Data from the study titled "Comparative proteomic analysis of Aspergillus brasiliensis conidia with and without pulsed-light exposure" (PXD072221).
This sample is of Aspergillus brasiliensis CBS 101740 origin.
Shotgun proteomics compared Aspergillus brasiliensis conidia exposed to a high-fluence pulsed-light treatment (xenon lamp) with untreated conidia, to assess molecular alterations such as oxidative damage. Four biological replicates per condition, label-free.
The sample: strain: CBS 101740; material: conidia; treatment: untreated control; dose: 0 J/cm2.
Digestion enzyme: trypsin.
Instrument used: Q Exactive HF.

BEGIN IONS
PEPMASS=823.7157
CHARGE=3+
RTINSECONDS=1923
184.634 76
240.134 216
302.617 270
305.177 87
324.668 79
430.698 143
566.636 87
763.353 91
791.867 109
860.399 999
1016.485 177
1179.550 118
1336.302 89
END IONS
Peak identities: b2-H2O at 240.134, y3 at 305.177, y8++ at 430.698, y7 at 763.353, y8 at 860.399, y10 at 1016.485, y11 at 1179.550
Best candidate: EKEM[Oxidation]LAEEKDAYGVPEDVDSAK (60%)
Observed mass: 2468.125 Da